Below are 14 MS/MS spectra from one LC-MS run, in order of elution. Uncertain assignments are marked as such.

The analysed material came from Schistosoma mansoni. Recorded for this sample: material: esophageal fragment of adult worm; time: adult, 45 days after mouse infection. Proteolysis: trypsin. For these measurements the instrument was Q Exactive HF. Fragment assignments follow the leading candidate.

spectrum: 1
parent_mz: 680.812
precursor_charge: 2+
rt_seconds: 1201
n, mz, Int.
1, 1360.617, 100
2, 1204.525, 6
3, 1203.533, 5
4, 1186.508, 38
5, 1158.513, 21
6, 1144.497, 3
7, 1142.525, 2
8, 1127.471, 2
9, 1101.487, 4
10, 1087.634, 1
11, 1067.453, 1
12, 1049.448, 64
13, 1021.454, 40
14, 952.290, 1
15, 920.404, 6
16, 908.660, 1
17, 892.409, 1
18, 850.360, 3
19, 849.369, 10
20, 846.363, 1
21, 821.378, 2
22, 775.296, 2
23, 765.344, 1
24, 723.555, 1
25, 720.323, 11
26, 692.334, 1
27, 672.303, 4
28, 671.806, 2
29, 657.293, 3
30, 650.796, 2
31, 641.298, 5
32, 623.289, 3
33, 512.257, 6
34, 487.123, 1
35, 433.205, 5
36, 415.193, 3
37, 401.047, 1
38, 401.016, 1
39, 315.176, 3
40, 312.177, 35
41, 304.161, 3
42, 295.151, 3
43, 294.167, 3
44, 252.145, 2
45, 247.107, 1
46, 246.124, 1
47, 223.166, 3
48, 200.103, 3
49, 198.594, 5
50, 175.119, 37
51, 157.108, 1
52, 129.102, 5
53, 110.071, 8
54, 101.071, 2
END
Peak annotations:
  1360.617 precursor+
  1049.448 b9+
  1021.454 a9+
  1186.508 b10+
  175.119 y1+
  312.177 y2+
  1158.513 a10+
  720.323 b6+
  849.369 b7+
  110.071 imm(H)
  512.257 y4+
  920.404 b8+
  641.298 y5+
  672.303 precursor-NH3++
  623.289 y5-H2O+
  1144.497 y9-NH3+
  294.167 y2-H2O+
  200.103 b2+
  295.151 y2-NH3+
  821.378 a7+
  101.071 imm(Q)
  671.806 precursor-H2O++
  775.296 y6-NH3+
  892.409 a8+
  692.334 a6+
  157.108 y1-H2O+
Interpretation: AQQQIEEAEHR + a sodium ion in place of a proton (+21.982 Da) (site open), 90%

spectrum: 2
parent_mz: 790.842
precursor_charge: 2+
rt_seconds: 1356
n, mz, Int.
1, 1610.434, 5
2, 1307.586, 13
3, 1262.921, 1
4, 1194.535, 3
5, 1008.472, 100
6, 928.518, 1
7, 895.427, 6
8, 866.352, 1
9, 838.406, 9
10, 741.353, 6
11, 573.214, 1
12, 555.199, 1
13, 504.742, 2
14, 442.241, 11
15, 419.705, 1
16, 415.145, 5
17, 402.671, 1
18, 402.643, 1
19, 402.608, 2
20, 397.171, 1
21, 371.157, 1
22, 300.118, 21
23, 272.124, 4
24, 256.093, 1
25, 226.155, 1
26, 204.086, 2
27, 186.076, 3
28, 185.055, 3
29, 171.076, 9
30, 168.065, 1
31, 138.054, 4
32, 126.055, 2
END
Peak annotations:
  1008.472 y10+
  300.118 P[Oxidation]GE internal
  1307.586 y13+
  442.241 y4+
  838.406 y8+
  171.076 P[Oxidation]G internal
  895.427 y9+
  741.353 y7+
  272.124 SAP[Oxidation] internal
  1194.535 y12+
  185.055 b2-H2O+
  504.742 y10++
  573.214 b6+
  371.157 AP[Oxidation]GE internal
  419.705 y8++
  256.093 b3-H2O+
  555.199 b6-H2O+
  397.171 EP[Oxidation]GP internal
Interpretation: DSAP[Oxidation]GEP[Oxidation]GPP[Oxidation]GEP[Oxidation]GPR, 35%

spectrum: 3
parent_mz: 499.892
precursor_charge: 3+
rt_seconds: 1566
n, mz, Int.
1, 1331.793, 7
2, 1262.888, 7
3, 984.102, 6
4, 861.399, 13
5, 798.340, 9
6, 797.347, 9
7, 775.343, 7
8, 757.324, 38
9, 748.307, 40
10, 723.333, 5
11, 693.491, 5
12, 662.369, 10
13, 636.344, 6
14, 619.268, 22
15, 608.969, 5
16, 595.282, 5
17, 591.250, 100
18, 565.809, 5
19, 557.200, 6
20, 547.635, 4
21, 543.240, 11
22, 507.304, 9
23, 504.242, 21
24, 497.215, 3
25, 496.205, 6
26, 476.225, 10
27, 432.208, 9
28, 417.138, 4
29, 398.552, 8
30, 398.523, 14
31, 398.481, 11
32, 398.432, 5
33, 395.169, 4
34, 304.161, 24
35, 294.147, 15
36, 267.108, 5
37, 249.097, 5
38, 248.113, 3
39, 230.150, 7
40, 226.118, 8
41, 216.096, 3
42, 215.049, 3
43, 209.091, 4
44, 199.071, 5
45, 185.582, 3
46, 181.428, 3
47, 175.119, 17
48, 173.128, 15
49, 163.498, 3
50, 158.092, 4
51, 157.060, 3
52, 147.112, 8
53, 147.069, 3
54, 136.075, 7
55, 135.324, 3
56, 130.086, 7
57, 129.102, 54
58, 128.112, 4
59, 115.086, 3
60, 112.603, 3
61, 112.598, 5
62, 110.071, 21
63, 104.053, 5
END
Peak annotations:
  591.250 b4+
  129.102 y1-H2O+
  757.324 b6-H2O+
  294.147 y2+
  476.225 b3+
  432.208 y4-CH4SO+
  147.112 y1+
  130.086 y1-NH3+
  230.150 y2-CH4SO+
  496.205 y4+
  104.053 imm(M)
  723.333 y6+
Interpretation: [Carbamidomethyl]-RFDDPSVQSDM[Oxidation]K, 70%

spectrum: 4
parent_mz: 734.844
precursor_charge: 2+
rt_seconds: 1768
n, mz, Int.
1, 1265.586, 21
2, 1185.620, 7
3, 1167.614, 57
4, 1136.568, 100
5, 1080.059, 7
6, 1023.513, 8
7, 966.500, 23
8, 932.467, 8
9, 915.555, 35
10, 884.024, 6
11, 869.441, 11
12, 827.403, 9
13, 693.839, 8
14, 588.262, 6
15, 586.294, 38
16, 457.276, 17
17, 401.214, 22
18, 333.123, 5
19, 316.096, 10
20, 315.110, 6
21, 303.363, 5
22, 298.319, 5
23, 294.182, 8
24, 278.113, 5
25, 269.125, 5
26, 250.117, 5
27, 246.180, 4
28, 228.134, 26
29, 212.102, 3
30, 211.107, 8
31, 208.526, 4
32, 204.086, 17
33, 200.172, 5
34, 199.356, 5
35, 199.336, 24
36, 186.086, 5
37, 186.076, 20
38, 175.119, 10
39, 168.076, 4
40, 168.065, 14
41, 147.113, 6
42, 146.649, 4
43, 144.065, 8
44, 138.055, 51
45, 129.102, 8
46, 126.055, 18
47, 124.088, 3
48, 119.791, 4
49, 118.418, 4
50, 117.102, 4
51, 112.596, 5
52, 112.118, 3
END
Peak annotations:
  1136.568 y12+
  586.294 y6+
  966.500 y10+
  1265.586 y13-H2O+
  869.441 y9+
  175.119 y1+
  316.096 b3-NH3+
  1023.513 y11+
  315.110 b3-H2O+
  186.086 b2+
  333.123 b3+
  269.125 b3-CH4SO+
  168.076 b2-H2O+
Interpretation: QGM[Oxidation]P[Oxidation]GPP[Oxidation]GLP[Oxidation]GPSGR, 70%

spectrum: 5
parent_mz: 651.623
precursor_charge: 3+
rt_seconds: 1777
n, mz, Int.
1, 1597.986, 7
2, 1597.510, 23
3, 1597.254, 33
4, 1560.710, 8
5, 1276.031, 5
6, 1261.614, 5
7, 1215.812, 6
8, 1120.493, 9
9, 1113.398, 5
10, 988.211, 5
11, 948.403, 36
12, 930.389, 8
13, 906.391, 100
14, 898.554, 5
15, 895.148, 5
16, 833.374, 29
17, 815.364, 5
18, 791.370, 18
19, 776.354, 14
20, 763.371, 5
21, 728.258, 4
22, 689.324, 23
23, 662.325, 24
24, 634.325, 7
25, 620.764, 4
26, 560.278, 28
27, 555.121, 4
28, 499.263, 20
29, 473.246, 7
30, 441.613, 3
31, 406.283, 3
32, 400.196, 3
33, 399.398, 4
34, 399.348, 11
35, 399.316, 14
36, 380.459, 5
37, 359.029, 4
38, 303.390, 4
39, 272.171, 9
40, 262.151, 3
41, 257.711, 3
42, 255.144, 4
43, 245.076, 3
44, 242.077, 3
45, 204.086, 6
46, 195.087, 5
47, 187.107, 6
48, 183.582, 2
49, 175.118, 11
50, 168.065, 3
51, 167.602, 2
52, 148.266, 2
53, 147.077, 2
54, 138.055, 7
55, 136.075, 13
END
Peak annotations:
  906.391 b7+
  948.403 y9+
  833.374 y8+
  560.278 y5+
  662.325 b5+
  689.324 y6+
  499.263 b4+
  791.370 b6+
  776.354 y7+
  136.075 imm(Y)
  175.118 y1+
  1120.493 b9+
  272.171 y2+
  930.389 y9-H2O+
  473.246 y4+
  763.371 a6+
  815.364 y8-H2O+
  255.144 y2-NH3+
  400.196 b3+
  245.076 ED internal
Interpretation: [Carbamidomethyl]-RGEVYEDVDGSESSNPR, 70%

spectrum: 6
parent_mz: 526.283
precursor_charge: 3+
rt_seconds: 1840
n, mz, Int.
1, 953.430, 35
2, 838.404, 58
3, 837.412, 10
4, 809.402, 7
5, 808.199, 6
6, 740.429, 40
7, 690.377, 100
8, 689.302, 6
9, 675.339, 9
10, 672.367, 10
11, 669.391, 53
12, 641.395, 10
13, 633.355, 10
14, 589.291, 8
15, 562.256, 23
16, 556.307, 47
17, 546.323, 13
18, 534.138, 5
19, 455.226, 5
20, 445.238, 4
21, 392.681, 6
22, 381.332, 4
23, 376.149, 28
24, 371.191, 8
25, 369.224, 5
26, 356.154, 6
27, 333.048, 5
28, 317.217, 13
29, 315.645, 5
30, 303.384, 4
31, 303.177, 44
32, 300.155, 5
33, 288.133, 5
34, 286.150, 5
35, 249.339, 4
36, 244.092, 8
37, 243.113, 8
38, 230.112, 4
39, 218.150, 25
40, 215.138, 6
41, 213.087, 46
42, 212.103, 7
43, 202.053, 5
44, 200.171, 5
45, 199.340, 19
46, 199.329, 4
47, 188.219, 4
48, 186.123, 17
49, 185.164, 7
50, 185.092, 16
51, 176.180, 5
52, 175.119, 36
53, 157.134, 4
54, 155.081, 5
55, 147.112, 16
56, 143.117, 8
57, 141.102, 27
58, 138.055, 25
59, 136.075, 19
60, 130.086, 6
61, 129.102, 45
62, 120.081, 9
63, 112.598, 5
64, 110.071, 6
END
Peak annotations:
  690.377 y8+
  669.391 b6+
  556.307 b5+
  129.102 y1-H2O+
  740.429 b7+
  218.150 y2+
  186.123 b1+
  147.112 y1+
  185.092 b3-NH3++
  546.323 y6+
  317.217 y3+
  837.412 y9+
  641.395 a6+
  672.367 y8-H2O+
  633.355 y7+
  120.081 b2-H2O++
  371.191 AEIG internal
  212.103 GTA-H2O internal
  130.086 y1-NH3+
  300.155 EIG internal
  230.112 GTA internal
Interpretation: [Carbamidomethyl]-KAEIGIAM[Oxidation]GSGTAVAK, 80%

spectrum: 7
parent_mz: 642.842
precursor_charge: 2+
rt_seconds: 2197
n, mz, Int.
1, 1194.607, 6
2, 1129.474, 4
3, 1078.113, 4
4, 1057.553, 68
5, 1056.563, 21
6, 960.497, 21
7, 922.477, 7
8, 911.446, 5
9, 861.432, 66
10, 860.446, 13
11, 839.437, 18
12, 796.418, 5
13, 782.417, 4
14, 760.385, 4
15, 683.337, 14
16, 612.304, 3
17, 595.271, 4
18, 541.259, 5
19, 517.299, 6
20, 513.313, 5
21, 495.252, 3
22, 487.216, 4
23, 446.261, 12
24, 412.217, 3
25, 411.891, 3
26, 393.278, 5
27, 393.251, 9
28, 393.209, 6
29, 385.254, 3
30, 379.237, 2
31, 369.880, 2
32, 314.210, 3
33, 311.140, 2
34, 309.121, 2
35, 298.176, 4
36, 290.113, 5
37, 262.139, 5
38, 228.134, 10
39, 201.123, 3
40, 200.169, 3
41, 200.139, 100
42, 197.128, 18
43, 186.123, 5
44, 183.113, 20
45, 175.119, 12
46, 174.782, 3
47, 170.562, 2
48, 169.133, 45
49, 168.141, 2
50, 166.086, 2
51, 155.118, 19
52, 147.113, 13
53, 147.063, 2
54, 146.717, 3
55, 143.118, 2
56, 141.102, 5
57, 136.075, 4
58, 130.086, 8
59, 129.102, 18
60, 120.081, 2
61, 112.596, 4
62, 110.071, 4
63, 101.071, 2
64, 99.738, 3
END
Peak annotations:
  200.139 a2+
  1057.553 y10+
  861.432 y8+
  169.133 PV-CO internal
  960.497 y9+
  183.113 VT-H2O internal
  129.102 y1-H2O+
  197.128 PV internal
  147.113 y1+
  446.261 y4+
  228.134 b2+
  130.086 y1-NH3+
  517.299 y5+
  262.139 y2+
  541.259 PVTN[Deamidated]Q internal
  760.385 y7+
  298.176 PVT internal
  201.123 VT internal
  101.071 imm(Q)
Interpretation: NIPVTN[Deamidated]QAAIDK, 70% / NIPVTNQ[Deamidated]AAIDK, 25%
Localization is not certain.

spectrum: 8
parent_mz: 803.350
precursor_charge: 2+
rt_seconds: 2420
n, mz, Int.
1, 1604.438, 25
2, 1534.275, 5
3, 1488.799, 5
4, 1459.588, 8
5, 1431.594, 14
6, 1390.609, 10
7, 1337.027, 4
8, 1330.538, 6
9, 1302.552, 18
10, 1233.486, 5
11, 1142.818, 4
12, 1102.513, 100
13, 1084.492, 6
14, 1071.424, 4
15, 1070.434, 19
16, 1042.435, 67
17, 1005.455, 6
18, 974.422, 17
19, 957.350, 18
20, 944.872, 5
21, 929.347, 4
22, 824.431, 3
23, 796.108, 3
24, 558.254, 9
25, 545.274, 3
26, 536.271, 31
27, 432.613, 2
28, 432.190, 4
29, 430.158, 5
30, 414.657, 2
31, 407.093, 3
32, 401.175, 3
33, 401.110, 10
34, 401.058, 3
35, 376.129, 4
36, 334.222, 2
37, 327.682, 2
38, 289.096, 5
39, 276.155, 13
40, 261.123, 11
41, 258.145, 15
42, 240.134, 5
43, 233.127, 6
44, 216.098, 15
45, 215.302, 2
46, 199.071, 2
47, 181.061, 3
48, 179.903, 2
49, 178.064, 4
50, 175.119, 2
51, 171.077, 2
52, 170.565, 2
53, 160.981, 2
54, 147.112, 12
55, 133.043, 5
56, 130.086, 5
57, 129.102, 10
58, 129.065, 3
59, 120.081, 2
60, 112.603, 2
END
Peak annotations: nothing assigned
Interpretation: no confident match

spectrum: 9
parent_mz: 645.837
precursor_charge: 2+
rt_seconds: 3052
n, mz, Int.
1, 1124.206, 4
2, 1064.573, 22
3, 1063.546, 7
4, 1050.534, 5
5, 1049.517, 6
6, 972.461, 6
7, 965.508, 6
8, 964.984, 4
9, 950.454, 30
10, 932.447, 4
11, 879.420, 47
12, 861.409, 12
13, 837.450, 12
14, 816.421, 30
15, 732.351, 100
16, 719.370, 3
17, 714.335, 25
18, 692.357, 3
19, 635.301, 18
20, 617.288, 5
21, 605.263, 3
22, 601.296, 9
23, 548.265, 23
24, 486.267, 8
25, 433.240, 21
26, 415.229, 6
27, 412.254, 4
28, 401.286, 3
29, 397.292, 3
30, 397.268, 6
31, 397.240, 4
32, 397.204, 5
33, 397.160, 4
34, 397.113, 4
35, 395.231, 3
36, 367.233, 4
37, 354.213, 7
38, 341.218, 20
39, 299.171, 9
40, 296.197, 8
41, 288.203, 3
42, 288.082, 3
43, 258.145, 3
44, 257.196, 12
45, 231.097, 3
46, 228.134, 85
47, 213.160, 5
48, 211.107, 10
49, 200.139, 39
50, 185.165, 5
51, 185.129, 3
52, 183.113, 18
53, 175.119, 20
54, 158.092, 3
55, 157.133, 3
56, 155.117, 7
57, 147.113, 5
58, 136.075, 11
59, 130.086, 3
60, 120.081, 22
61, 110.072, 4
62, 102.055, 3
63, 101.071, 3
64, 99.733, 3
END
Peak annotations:
  732.351 y7+
  228.134 b2+
  879.420 y8+
  200.139 a2+
  950.454 y9+
  714.335 y7-H2O+
  548.265 y5+
  120.081 imm(F)
  433.240 y4+
  341.218 b3+
  635.301 y6+
  861.409 y8-H2O+
  211.107 b2-NH3+
  299.171 NIA internal
  1063.546 y10+
  415.229 y4-H2O+
  147.113 y1+
  617.288 y6-H2O+
  412.254 b4+
  932.447 y9-H2O+
  258.145 y2-NH3+
  185.129 IA internal
  157.133 IA-CO internal
  395.231 b4-NH3+
  101.071 imm(Q)
  130.086 y1-NH3+
Interpretation: LNIAFPSN[Deamidated]GTQK, 99%
Chemical formula: C57H91N15O19
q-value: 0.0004
Residues the ladder does not order: L1-N2, G9-Q11

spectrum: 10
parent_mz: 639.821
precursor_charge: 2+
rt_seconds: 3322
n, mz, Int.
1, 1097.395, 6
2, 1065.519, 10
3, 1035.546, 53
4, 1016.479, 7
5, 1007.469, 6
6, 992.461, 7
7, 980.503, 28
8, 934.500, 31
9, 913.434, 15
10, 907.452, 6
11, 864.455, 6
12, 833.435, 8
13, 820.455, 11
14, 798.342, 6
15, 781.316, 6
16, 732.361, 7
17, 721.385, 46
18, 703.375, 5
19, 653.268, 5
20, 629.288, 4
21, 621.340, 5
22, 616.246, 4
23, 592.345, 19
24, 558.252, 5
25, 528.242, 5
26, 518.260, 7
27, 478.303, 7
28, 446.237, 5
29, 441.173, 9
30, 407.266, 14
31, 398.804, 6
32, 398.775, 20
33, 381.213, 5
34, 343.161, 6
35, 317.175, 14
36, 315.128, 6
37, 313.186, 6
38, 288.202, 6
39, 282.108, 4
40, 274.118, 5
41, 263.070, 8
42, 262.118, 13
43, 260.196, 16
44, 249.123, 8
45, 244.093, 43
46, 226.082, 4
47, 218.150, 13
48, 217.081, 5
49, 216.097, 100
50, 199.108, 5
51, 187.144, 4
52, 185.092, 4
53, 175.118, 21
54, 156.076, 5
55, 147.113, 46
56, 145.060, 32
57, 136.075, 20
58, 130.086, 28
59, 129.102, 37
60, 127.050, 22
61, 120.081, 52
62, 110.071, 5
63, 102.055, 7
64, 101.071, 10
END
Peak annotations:
  216.097 a2+
  1035.546 y9+
  120.081 imm(F)
  721.385 y6+
  147.113 y1+
  244.093 b2+
  129.102 y1-H2O+
  145.060 a1+
  934.500 y8+
  130.086 y1-NH3+
  592.345 y5+
  260.196 y2+
  407.266 y3+
  820.455 y7+
  441.173 b4-H2O+
  102.055 imm(E)
  478.303 y4+
  315.128 ENA internal
  343.161 NVE internal
  446.237 NAFL internal
  703.375 y6-H2O+
  558.252 b5+
  226.082 b2-H2O+
Interpretation: [Carbamidomethyl]-DATNVENAFLK, 70%

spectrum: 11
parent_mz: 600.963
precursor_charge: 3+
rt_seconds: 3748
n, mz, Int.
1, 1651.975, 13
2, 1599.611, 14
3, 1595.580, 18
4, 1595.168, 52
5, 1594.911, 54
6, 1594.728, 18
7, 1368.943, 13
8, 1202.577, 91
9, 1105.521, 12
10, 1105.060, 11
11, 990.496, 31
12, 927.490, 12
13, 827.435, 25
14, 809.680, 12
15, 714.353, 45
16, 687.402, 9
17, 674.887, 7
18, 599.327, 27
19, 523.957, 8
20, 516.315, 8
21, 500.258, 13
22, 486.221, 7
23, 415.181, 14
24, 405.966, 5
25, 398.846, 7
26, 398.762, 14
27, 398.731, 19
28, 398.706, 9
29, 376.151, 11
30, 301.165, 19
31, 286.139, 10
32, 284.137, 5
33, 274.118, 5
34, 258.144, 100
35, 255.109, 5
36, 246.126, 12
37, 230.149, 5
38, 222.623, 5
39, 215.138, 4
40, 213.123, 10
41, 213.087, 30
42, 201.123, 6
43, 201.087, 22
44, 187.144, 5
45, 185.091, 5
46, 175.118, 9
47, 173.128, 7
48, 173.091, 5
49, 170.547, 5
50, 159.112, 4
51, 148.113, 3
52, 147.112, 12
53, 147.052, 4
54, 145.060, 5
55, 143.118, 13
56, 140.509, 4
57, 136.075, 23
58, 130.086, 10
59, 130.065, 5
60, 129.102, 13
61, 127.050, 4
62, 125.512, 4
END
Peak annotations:
  258.144 a2+
  714.353 y6+
  990.496 y8+
  213.087 PD internal
  599.327 y5+
  827.435 y7+
  136.075 imm(Y)
  201.087 EA internal
  415.181 b3+
  500.258 y4+
  1105.521 y9+
  376.151 PDY internal
  286.139 b2+
  175.118 y1+
  173.128 VT-CO internal
  486.221 b4+
  201.123 VT internal
  185.091 PD-CO internal
  173.091 EA-CO internal
  145.060 a1+
Interpretation: [Carbamidomethyl]-DIEAIPDYIDVTHSR, 70%

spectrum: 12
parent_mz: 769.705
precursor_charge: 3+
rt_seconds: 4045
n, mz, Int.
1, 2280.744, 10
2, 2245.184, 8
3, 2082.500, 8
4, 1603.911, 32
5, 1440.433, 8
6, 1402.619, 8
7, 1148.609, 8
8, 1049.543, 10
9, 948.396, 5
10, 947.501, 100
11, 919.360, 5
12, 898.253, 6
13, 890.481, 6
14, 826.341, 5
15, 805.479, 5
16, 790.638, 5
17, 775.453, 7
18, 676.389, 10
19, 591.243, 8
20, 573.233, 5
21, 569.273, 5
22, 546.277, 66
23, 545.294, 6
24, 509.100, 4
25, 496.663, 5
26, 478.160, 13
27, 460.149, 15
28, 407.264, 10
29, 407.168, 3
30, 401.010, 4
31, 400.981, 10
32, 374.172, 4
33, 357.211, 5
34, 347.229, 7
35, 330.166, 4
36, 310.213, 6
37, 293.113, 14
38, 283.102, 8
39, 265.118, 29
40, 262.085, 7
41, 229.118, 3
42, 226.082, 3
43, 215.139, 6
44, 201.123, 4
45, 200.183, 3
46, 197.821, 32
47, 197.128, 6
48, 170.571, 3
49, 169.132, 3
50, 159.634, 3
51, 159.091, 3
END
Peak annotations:
  947.501 y9+
  460.149 b4-H2O+
  478.160 b4+
  676.389 y6+
  591.243 b5+
  775.453 y7+
  347.229 y3+
  262.085 b2+
  890.481 y8+
  948.396 b8+
  573.233 b5-H2O+
  330.166 DTI internal
Interpretation: M[Oxidation]NDTILEN[Deamidated]GQNIGDVTLDSIK, 90%
Chemical formula: C95H159N25O39S
Residues the ladder does not order: M1-N2, D3-T4, L6-N8, G9-I12, T16-D18, S19-K21

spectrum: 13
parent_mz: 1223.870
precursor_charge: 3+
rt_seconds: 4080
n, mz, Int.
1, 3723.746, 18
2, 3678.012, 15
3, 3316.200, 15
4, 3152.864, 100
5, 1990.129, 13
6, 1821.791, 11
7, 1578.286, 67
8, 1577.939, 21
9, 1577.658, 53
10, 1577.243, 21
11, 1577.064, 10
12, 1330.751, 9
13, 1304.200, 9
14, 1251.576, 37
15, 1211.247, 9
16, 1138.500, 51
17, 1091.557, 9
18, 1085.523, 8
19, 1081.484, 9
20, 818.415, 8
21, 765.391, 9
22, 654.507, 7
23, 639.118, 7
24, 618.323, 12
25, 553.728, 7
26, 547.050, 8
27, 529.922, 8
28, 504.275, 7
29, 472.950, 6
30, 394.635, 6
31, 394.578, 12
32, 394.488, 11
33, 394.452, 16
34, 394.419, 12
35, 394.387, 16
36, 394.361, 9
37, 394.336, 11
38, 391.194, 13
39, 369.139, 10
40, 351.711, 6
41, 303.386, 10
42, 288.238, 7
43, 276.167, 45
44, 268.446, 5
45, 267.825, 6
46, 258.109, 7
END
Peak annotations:
  1138.500 y9+
  276.167 y2+
  1251.576 y10+
  391.194 y3+
  618.323 y5+
  369.139 b3-H2O+
  765.391 y6+
  504.275 y4+
  258.109 b2+
Interpretation: EQQ[Deamidated]VVELNEENYQDEGEQQQLDEEFNLDTR, 20% / EQQVVELN[Deamidated]EENYQDEGEQQQLDEEFNLDTR, 20% / EQQVVELNEEN[Deamidated]YQDEGEQQQLDEEFNLDTR, 15% / EQQVVELNEENYQDEGEQQQLDEEFNLDTR picked at isotope +1, 15%
A deamidated peptide is hard to tell from a heavier isotope of the unmodified one.

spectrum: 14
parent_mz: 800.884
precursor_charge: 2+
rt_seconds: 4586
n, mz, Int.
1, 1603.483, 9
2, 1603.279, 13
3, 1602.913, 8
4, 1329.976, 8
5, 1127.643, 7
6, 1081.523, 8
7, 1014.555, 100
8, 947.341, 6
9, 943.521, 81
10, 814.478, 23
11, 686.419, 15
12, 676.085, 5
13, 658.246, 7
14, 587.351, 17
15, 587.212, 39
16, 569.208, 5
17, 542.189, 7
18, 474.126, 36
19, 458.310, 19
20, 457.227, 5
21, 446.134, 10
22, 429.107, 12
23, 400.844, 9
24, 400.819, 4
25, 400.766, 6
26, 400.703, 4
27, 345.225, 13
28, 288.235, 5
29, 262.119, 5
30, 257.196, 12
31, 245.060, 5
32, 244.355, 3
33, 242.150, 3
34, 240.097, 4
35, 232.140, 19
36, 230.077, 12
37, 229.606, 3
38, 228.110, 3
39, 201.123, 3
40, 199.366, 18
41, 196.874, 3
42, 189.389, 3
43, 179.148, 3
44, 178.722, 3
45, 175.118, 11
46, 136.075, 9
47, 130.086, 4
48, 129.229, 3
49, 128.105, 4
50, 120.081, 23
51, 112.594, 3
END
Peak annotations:
  1014.555 y9+
  943.521 y8+
  587.212 b5+
  474.126 b4+
  814.478 y7+
  458.310 y4+
  232.140 y2+
  587.351 y5+
  686.419 y6+
  345.225 y3+
  230.077 DN internal
  175.118 y1+
  446.134 a4+
  1127.643 y10+
  658.246 b6+
  569.208 b5-H2O+
  245.060 b2+
Interpretation: C[Pyro-carbamidomethyl]TDNLAEQVEILGR, 75%